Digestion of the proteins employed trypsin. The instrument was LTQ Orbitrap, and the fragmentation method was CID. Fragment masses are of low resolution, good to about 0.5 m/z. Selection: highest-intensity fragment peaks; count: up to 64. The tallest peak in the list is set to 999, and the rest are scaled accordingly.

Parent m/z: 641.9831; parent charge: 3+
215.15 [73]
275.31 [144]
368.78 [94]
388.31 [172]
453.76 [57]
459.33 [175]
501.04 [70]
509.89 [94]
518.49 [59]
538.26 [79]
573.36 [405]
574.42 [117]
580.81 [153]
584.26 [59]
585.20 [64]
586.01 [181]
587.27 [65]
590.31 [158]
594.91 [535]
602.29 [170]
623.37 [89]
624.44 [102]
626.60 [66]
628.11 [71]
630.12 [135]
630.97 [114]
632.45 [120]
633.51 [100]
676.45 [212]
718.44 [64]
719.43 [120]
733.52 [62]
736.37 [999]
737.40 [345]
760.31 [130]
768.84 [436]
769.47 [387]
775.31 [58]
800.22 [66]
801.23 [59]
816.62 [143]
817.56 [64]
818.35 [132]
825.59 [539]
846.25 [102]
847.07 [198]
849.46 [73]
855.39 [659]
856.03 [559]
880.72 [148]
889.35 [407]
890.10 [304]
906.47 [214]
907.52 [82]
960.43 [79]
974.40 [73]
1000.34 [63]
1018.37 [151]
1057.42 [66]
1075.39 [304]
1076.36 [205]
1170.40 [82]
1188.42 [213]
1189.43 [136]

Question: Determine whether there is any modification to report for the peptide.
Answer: None to report.

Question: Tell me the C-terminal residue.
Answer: Lysine, symbol K.

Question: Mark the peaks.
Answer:
mz,ion
388.31,y_3
459.33,y_4
573.36,y_5
736.37,y_6
368.78,y_6 2+
849.46,y_7
906.47,y_8
453.76,y_8 2+
518.49,y_9 2+
855.39,y_16 2+
215.15,b_2
602.29,b_6
818.35,b_8
1018.37,b_10
1075.39,b_11
538.26,b_11 2+
1188.42,b_12
594.91,b_12 2+
676.45,b_13 2+
733.52,b_14 2+
768.84,b_15 2+
825.59,b_16 2+
718.44,y_6-H2O
719.43,y_6-NH3
584.26,b_6-H2O
585.20,b_6-NH3
800.22,b_8-H2O
1000.34,b_10-H2O
1057.42,b_11-H2O
586.01,b_12-H2O 2+
816.62,b_16-H2O 2+
509.89,b_10 2+ or y_9-NH3 2+
889.35,b_9 or b_17 2+
574.42,y_5 M+1
737.40,y_6 M+1
907.52,y_8 M+1
1076.36,b_11 M+1
1189.43,b_12 M+1

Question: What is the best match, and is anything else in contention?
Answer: TIDSNASEAEGIYNAIQK (confidence 99%)

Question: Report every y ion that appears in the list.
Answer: y3, y4, y5, y6, y7, y8, y9 and y16.

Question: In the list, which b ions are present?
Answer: b2, b6, b8, b10, b11, b12, b13, b14, b15 and b16.